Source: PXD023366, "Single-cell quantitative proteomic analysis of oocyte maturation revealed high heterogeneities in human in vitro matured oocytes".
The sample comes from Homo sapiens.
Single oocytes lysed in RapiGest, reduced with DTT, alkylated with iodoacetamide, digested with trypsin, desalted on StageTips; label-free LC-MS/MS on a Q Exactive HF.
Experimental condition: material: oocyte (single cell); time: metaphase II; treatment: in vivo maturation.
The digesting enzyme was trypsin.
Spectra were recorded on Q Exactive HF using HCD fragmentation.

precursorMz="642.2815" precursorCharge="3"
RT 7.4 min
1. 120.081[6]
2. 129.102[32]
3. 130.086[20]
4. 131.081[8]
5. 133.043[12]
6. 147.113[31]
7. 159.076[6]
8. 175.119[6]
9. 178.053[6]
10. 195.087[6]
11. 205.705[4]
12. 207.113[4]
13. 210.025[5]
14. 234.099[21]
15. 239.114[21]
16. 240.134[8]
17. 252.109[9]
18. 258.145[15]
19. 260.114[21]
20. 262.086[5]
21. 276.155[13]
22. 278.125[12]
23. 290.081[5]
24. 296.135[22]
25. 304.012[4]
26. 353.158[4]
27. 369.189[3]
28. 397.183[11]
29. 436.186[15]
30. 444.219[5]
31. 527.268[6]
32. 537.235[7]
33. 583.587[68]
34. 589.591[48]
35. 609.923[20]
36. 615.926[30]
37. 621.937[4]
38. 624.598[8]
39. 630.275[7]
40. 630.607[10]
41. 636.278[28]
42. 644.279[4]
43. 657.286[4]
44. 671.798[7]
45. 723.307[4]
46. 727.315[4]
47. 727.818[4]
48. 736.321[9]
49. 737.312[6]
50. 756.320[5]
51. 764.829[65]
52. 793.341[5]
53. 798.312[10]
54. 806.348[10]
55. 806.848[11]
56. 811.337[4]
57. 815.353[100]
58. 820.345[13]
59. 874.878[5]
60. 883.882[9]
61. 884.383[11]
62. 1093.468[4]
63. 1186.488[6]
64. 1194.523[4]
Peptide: GTHTGERPYQC(+57.02)TTC(+57.02)EK
Probability correct: 0.99
Modified residues: carbamidomethylation on C11 and carbamidomethylation on C14; Error: +1.2 ppm; Matched intensity: 68%; Bonds covered: 12 of 15; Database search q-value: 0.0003; From protein: Zinc finger protein 840 (ZNF840P, A6NDX5); Organism: Homo sapiens; Residues the ladder does not order: G1-T2, P8-Q10
What each peak is:
815.353	y13++
764.829	y12++
589.591	y14+++
129.102	y1-H2O
147.113	y1
636.278	precursor-H2O+++
296.135	b3
260.114	y4-H2O++
239.114	internal TH
130.086	y1-NH3
258.145	y2-H2O
436.186	y3
276.155	y2
278.125	b3-H2O
133.043	C(cam) immonium
884.383	y14++ 13C
806.848	y13-NH3++
397.183	b4
798.312	y6
806.348	y13-H2O++
736.321	y11++
883.882	y14++
131.081	a2
537.235	y4
671.798	y10++
1186.488	y9
159.076	b2
874.878	y14-H2O++
444.219	internal TGER
756.320	y12-NH3++
290.081	internal C(+57.02)E
262.086	internal C(+57.02)T
727.818	y11-H2O++ 13C
727.315	y11-H2O++
644.279	b11++
369.189	a4